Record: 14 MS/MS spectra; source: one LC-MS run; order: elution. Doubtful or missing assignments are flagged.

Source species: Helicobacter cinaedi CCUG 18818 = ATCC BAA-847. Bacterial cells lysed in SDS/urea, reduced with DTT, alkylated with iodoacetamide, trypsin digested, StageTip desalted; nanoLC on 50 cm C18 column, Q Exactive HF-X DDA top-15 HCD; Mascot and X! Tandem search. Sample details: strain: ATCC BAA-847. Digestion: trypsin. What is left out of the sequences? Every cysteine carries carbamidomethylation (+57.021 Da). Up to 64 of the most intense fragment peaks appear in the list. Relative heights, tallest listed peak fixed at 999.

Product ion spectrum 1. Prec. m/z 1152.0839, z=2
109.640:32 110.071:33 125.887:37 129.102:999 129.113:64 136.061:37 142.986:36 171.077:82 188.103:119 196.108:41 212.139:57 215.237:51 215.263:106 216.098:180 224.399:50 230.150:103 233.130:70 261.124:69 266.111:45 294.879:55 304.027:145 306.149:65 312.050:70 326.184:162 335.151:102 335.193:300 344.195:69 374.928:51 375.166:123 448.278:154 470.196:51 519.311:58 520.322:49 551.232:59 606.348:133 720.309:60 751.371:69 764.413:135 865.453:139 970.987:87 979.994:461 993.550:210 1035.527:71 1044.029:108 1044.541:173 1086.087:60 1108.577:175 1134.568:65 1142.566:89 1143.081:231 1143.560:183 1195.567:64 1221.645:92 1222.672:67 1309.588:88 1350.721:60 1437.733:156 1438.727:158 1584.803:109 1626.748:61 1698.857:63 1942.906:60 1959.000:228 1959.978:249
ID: NTKPYNFSEIDKTSASAISTK as its M+1 isotope - 0.99
Explained peaks:
129.102 y1-H2O
188.103 a2
216.098 b2
230.150 y2-H2O
233.130 int PY-CO
261.124 int PY
326.184 b3-H2O
335.193 y3
344.195 b3
375.166 int PYN
448.278 y4
519.311 y5
606.348 y6
764.413 y8
865.453 y9
970.987 y18-H2O++
979.994 y18++
993.550 y10
1035.527 y19-NH3++
1044.029 y19++
1108.577 y11
1142.566 precursor-H2O++
1143.081 precursor-NH3++
1221.645 y12
1309.588 b11
1350.721 y13
1437.733 y14
1438.727 y14 M+1
1584.803 y15
1698.857 y16
1959.000 y18

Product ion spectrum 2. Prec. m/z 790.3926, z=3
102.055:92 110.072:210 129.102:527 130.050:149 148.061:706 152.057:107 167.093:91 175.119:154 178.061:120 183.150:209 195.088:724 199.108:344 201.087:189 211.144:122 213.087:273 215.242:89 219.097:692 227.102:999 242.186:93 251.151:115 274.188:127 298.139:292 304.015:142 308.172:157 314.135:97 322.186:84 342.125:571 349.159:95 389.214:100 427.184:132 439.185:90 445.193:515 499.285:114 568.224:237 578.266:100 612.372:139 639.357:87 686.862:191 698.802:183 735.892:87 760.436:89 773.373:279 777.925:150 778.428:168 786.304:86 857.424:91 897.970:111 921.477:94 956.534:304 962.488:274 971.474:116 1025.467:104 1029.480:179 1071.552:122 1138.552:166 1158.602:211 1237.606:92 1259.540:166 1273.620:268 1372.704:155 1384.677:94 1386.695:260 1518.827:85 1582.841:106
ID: IKEQIGAKDEIM[+15.9949]PLPDEPEAE as its M+1 isotope - 0.90
Explained peaks:
102.055 immonium E
130.050 y1-H2O
148.061 y1
201.087 y2-H2O
219.097 y2
242.186 b2
298.139 int PEA
427.184 y4-H2O
439.185 int PDEP
445.193 y4
499.285 b4
568.224 int PDEPE
612.372 b5
686.862 b12++
786.304 y7
897.970 b16++
962.488 b17++
1372.704 b12
1582.841 b14

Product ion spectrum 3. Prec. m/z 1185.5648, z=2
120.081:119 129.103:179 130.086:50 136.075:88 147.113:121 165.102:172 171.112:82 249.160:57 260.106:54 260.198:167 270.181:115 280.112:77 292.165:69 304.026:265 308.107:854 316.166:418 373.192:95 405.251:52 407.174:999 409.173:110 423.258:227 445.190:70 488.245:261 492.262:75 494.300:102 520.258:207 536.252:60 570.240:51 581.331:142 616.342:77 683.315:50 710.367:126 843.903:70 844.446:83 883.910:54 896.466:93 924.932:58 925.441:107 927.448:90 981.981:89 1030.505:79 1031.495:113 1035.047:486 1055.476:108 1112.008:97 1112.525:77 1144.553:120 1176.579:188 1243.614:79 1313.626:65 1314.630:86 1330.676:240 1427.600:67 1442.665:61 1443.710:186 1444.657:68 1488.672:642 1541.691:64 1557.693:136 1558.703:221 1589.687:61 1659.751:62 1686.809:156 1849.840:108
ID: FCVIYKDEKCESVESAYLK as its M+2 isotope - 0.99
Explained peaks:
120.081 immonium F
129.103 y1-H2O
130.086 y1-NH3
136.075 immonium Y
147.113 y1
260.198 y2
280.112 a2
308.107 b2
407.174 b3
423.258 y3
445.190 int ESVE
492.262 a4
494.300 y4
520.258 b4
536.252 int CVIY
581.331 y5
683.315 b5
710.367 y6
896.466 y8
924.932 y15++
925.441 y15++ M+1
1055.476 b8
1313.626 y11
1314.630 y11 M+1
1442.665 y12
1541.691 b12-H2O
1557.693 y13
1558.703 y13 M+1

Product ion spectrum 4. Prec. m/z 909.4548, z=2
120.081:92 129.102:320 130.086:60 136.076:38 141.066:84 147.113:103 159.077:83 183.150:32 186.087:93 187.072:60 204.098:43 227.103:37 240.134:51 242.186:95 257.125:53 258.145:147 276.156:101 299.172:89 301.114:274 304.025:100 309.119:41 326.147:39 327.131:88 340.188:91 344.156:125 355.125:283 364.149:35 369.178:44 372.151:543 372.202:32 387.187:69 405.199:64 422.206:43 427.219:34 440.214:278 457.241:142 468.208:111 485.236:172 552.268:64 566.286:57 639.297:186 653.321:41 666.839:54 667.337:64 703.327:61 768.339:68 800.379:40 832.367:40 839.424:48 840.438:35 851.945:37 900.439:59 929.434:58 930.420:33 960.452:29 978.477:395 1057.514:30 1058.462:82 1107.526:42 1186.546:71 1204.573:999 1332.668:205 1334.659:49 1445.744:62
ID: NAN[+0.9840]ALKPEPLESFEEK as its M+1 isotope - 0.55 / N[+0.9840]ANALKPEPLESFEEK as its M+1 isotope - 0.35
Explained peaks under the best match:
120.081 immonium F
129.102 y1-H2O
130.086 y1-NH3
147.113 y1
159.077 int AN[+0.9840]-CO
186.087 b2
187.072 int AN[+0.9840]
227.103 int PE
242.186 int LK
258.145 y2-H2O
276.156 y2
301.114 b3
340.188 int EPL
344.156 a4
355.125 b4-NH3
364.149 int ESF
372.151 b4
387.187 y3-H2O
405.199 y3
427.219 int PLES
457.241 a5
468.208 b5-NH3
485.236 b5
552.268 y4
566.286 int PEPLE
639.297 y5
666.839 y11++
667.337 y11++ M+1
703.327 int PLESFE
768.339 y6
839.424 b8
900.439 precursor-NH3++
978.477 y8
1107.526 y9
1204.573 y10
1332.668 y11
1445.744 y12

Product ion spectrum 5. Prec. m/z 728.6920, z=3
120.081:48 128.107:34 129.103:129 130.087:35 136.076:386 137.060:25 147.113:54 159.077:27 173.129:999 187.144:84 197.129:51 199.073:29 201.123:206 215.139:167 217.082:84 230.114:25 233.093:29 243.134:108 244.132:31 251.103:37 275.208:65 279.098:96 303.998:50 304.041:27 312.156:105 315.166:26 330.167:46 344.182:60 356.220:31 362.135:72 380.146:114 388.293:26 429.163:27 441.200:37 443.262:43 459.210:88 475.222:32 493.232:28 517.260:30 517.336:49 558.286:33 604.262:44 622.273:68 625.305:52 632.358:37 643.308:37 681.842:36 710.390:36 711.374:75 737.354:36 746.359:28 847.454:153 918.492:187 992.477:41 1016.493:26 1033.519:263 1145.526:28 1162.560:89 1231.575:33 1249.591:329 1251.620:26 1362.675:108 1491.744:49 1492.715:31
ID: SLYDTLEISEN[+0.9840]ASQDEIKK - 0.99
Explained peaks:
129.103 y1-H2O
130.087 y1-NH3
136.076 immonium Y
147.113 y1
159.077 int AS
173.129 a2
187.144 int TL-CO
197.129 int TL-H2O
199.073 int DT-H2O
201.123 b2
215.139 int TL
217.082 int DT
243.134 int LE
251.103 int YD-CO
275.208 y2
279.098 int YD
312.156 int DTL-H2O
330.167 int DTL
344.182 int TLE
356.220 int LEI
362.135 int YDT-H2O
380.146 int YDT
388.293 y3
459.210 int DTLE
493.232 int LYDT
517.260 y9++
517.336 y4
625.305 y11++
632.358 y5
681.842 y12++
737.354 y13-H2O++
746.359 y13++
847.454 y7
918.492 y8
992.477 y17++
1016.493 y9-NH3
1033.519 y9
1145.526 y10-NH3
1162.560 y10
1231.575 y11-H2O
1249.591 y11
1362.675 y12

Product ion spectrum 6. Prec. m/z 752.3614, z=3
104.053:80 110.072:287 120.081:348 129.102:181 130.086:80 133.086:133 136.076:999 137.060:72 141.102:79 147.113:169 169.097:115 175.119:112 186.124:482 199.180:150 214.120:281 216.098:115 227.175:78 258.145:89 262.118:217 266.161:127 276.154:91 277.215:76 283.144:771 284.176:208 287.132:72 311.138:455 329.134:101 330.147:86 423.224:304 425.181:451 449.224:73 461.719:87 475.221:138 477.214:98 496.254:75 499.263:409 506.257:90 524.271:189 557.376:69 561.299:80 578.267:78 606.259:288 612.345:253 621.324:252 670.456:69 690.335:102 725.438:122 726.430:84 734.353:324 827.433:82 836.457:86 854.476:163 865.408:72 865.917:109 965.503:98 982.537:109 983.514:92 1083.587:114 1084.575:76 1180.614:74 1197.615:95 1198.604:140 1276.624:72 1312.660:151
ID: YFNVAGASMDNTQELLSQHK as its M+2 isotope - 0.99
Explained peaks:
104.053 immonium M
110.072 immonium H
120.081 immonium F
129.102 y1-H2O
130.086 y1-NH3
136.076 immonium Y
147.113 y1
186.124 int NV-CO
199.180 int LL-CO
214.120 int NV
216.098 int NT
227.175 int LL
262.118 int FN
266.161 y2-H2O
283.144 a2
284.176 y2
311.138 b2
425.181 b3
499.263 y4
578.267 b5-NH3
612.345 y5
725.438 y6
836.457 y7-H2O
854.476 y7
865.408 y16++
865.917 y16++ M+1
965.503 y8-NH3
982.537 y8
1083.587 y9
1180.614 y10-NH3
1197.615 y10
1312.660 y11

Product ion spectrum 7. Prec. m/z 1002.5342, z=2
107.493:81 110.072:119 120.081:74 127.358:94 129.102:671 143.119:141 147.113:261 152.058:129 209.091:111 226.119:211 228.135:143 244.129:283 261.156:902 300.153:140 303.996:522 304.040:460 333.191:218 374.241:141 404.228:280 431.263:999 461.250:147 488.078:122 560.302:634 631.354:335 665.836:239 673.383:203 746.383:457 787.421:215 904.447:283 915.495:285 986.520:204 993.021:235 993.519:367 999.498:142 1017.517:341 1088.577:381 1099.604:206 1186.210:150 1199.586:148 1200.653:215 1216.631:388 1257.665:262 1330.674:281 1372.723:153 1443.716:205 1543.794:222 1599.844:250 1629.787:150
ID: KGFAGGLN[+0.9840]GTLAQNIEGINK as its M+1 isotope - 0.90
Explained peaks:
120.081 immonium F
129.102 y1-H2O
147.113 y1
228.135 int NI
244.129 y2-NH3
261.156 y2
300.153 int IEG
333.191 b3
374.241 y3
404.228 b4
431.263 y4
461.250 b5
560.302 y5
631.354 b7
665.836 b14++
673.383 y6
746.383 b8
787.421 y7
904.447 b10
915.495 y8
986.520 y9
993.021 precursor-H2O++
993.519 precursor-NH3++
1017.517 b11
1088.577 b12
1099.604 y10
1199.586 b13-NH3
1200.653 y11
1216.631 b13
1257.665 y12
1330.674 b14
1372.723 y13
1599.844 y16

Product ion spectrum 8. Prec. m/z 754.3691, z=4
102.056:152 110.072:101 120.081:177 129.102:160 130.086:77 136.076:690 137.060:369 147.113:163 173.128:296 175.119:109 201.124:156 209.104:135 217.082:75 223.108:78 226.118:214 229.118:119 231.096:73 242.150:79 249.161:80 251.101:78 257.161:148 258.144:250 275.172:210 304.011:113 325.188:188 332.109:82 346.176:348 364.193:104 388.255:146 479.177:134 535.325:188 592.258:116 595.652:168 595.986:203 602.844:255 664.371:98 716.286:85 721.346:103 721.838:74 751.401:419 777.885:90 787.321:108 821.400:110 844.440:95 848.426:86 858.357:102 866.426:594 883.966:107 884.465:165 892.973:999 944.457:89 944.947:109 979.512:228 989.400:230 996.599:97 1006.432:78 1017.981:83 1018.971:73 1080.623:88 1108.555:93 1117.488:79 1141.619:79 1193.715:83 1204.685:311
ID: SICM[+15.9949]HAAAMKPQVLSYTELDSEFIQK as its M+1 isotope - 0.99
Explained peaks:
102.056 immonium E
110.072 immonium H
120.081 immonium F
129.102 y1-H2O
130.086 y1-NH3
136.076 immonium Y
147.113 y1
173.128 a2
201.124 b2
209.104 int HA
217.082 int SE
223.108 int SY-CO
226.118 int PQ
229.118 int LD
231.096 int TE
242.150 int IQ
251.101 int SY
257.161 y2-H2O
258.144 y2-NH3
275.172 y2
325.188 int PQV
332.109 int DSE
388.255 y3
479.177 int DSEF
535.325 y4
664.371 y5
716.286 b6
721.346 b13++
721.838 y12-NH3++
751.401 y6
777.885 b14++
787.321 b7
821.400 b15++
858.357 b8
866.426 y7
944.457 b17-H2O++
944.947 b17-NH3++
979.512 y8
989.400 b9
1017.981 b18++
1108.555 y9
1117.488 b10

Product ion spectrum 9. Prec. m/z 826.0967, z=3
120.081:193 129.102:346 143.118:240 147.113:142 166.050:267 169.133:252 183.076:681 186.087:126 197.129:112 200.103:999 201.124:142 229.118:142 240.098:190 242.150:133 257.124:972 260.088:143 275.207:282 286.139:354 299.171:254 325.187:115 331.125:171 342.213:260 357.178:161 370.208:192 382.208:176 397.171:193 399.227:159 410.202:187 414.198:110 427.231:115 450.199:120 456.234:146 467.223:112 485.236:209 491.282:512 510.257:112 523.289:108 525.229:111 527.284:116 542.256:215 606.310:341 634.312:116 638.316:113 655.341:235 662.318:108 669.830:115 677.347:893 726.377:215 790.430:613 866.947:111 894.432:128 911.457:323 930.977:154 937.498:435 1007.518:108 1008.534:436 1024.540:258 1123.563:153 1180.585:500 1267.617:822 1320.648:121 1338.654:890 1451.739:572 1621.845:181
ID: AQGIDLQQGIIASGDAFIADSEKK as its M+1 isotope - 0.99
Explained peaks:
120.081 immonium F
129.102 y1-H2O
147.113 y1
183.076 b2-NH3
186.087 int QG
200.103 b2
201.124 int ID-CO
229.118 int ID
240.098 b3-NH3
242.150 int LQ
257.124 b3
260.088 int SGD
275.207 y2
286.139 int GID
299.171 int QGI
331.125 int ASGD
342.213 a4
357.178 int DLQ
370.208 b4
399.227 int GIDL
414.198 int QGID
427.231 int LQQG
467.223 b5-H2O
485.236 b5
491.282 y4
606.310 y5
634.312 y12++
669.830 y13++
677.347 y6
726.377 b7
790.430 y7
866.947 y17-NH3++
894.432 b9-NH3
911.457 b9
930.977 y18-NH3++
937.498 y8
1007.518 b10-NH3
1008.534 y9
1024.540 b10
1123.563 y10
1180.585 y11
1267.617 y12
1320.648 y13-H2O
1338.654 y13
1451.739 y14
1621.845 y16

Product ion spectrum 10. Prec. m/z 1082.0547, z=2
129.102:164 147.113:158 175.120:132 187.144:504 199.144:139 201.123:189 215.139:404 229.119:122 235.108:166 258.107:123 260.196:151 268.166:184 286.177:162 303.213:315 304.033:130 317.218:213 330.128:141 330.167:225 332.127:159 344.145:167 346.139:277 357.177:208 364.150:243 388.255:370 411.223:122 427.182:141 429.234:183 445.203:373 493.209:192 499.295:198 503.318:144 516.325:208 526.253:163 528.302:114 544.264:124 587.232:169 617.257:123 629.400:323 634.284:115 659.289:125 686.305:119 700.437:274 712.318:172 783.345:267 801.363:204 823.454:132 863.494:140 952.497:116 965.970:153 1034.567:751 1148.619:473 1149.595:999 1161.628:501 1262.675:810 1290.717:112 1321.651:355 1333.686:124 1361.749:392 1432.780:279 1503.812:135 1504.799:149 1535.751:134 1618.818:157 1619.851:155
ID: TLDDVDAAVIN[+0.9840]GNYALQAGLK as its M+1 isotope - 0.90
Explained peaks:
129.102 y1-H2O
147.113 y1
187.144 a2
201.123 int LD-CO
215.139 b2
229.119 int LD
235.108 int YA
258.107 int DAA
260.196 y2
317.218 y3
330.128 int DDV
330.167 b3
344.145 int LDD
357.177 int VDAA
388.255 y4
427.182 b4-H2O
499.295 y5-NH3
526.253 b5-H2O
544.264 b5
629.400 y6
659.289 b6
700.437 y7
712.318 b7-H2O
783.345 b8-H2O
801.363 b8
863.494 y8
965.970 y19-NH3++
1034.567 y10
1149.595 y11
1262.675 y12
1361.749 y13
1432.780 y14
1503.812 y15
1618.818 y16

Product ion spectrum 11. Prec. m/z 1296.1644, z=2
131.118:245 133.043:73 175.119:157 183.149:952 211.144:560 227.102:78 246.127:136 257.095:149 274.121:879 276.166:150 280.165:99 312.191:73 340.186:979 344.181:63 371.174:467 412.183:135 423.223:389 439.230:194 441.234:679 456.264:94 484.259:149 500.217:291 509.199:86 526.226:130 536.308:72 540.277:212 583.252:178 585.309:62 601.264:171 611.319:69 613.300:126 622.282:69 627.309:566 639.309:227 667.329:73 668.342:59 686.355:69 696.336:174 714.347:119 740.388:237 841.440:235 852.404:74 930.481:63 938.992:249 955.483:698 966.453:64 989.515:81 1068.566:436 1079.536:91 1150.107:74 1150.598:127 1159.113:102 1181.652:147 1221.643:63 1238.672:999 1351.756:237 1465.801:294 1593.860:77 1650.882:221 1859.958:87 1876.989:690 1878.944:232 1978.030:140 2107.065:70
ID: ICPIETPEGQNIGLINTLSTYTR as its M+1 isotope - 0.99
Explained peaks:
133.043 immonium C(cam)
175.119 y1
183.149 int PI-CO
211.144 int PI
227.102 int PE
246.127 a2
274.121 b2
276.166 y2
340.186 int PIE
344.181 int IET
371.174 b3
412.183 int PEGQ
439.230 y3
441.234 int PIET
456.264 a4
484.259 b4
500.217 int CPIE
526.226 int PEGQN
540.277 y4
585.309 a5
613.300 b5
627.309 y5
639.309 int PEGQNI
667.329 int PIETPE
686.355 a6
696.336 b6-H2O
714.347 b6
740.388 y6
841.440 y7
930.481 y17-NH3++
938.992 y17++
955.483 y8
989.515 y18++
1068.566 y9
1150.107 y21-H2O++
1150.598 y21-NH3++
1159.113 y21++
1181.652 y10
1221.643 y11-NH3
1238.672 y11
1351.756 y12
1465.801 y13
1593.860 y14
1650.882 y15
1859.958 y17-NH3
1876.989 y17
1978.030 y18
2107.065 y19

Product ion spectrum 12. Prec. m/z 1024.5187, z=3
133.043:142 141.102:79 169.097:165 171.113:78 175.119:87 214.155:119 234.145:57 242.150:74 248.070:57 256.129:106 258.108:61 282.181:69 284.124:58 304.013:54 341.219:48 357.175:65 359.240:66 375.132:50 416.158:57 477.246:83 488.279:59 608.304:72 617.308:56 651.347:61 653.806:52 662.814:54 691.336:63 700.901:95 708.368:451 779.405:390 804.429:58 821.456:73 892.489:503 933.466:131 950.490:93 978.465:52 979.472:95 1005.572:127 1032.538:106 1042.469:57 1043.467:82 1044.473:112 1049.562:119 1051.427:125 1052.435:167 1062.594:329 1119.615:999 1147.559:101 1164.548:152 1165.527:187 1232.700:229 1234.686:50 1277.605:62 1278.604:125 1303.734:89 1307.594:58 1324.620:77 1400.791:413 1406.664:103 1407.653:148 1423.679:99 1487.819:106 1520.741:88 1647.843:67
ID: QILESHIEVDCVCSPALGGILAGYELAR as its M+1 isotope - 0.99
Explained peaks:
133.043 immonium C(cam)
141.102 int PA-CO
169.097 int PA
171.113 int LG
175.119 y1
214.155 a2
242.150 b2
248.070 int CS
256.129 int SPA
282.181 int PAL
341.219 int LGGI
359.240 y3
375.132 int VDC
416.158 int CSPA
488.279 y4
651.347 y5
653.806 b11-H2O++
662.814 b11++
691.336 b6-NH3
700.901 y14++
708.368 b6
779.405 y7
804.429 b7-NH3
821.456 b7
892.489 y8
933.466 b8-NH3
950.490 b8
1005.572 y9
1032.538 b9-NH3
1049.562 b9
1062.594 y10
1119.615 y11
1147.559 b10-NH3
1232.700 y12
1303.734 y13
1307.594 b11-NH3
1324.620 b11
1400.791 y14
1406.664 b12-NH3
1423.679 b12
1487.819 y15
1647.843 y16

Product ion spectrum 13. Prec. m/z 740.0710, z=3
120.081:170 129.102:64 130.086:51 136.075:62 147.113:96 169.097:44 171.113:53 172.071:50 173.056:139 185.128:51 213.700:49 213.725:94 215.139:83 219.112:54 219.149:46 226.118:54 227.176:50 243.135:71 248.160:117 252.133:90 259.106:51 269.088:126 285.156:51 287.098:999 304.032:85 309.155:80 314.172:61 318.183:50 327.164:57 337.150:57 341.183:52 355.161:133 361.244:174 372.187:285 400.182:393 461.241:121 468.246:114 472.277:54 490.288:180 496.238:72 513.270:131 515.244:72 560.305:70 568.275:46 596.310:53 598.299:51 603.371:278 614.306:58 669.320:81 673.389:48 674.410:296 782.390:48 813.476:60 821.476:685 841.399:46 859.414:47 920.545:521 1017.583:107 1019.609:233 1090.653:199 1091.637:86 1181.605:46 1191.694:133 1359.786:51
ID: N[+0.9840]GNIITSTGPATAVVFALELTK - 0.75 / NGN[+0.9840]IITSTGPATAVVFALELTK - 0.20
Too few site-determining ions to place the modification firmly.
Explained peaks under the best match:
120.081 immonium F
129.102 y1-H2O
130.086 y1-NH3
147.113 y1
169.097 int PA
171.113 int AV
172.071 int GN
173.056 b2
185.128 int AL
215.139 int IT
219.112 int FA
226.118 int GPA
227.176 int II
243.135 int LE
248.160 y2
259.106 a3
269.088 b3-H2O
285.156 int GNI
287.098 b3
314.172 int ALE
318.183 int VFA
327.164 int TGPA
341.183 int PATA
361.244 y3
372.187 a4
400.182 b4
461.241 int FALE
472.277 y4-H2O
490.288 y4
496.238 b5-NH3
513.270 b5
603.371 y5
674.410 y6
821.476 y7
841.399 b9-H2O
859.414 b9
920.545 y8
1019.609 y9
1090.653 y10
1191.694 y11
1359.786 y13

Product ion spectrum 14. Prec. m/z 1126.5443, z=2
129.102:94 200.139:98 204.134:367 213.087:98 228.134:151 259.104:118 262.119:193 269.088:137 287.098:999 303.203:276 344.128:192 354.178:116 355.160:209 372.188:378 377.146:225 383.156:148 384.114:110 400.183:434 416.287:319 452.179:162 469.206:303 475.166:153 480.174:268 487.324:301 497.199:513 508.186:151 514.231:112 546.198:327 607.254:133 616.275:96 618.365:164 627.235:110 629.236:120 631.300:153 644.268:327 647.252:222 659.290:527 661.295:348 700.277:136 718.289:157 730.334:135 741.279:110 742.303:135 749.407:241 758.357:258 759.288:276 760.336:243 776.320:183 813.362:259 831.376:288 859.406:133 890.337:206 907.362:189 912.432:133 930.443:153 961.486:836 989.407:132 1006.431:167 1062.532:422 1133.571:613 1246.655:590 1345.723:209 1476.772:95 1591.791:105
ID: N[+0.9840]GNINFDMVIATPDMMALVGK - 0.60 / NGN[+0.9840]INFDMVIATPDMMALVGK - 0.35
Too few site-determining ions to place the modification firmly.
Explained peaks under the best match:
129.102 y1-H2O
200.139 int NI-CO
204.134 y2
213.087 int PD
228.134 int NI
259.104 a3
262.119 int NF
269.088 b3-H2O
287.098 b3
303.203 y3
344.128 int PDM
372.188 a4
377.146 int NFD
383.156 b4-NH3
400.183 b4
416.287 y4
475.166 int PDMM
487.324 y5
497.199 b5-NH3
508.186 int NFDM
514.231 b5
618.365 y6
644.268 b6-NH3
659.290 int PDMMAL
661.295 b6
749.407 y7
759.288 b7-NH3
776.320 b7
890.337 b8-NH3
907.362 b8
961.486 y9
989.407 b9-NH3
1006.431 b9
1062.532 y10
1133.571 y11
1246.655 y12
1345.723 y13
1476.772 y14
1591.791 y15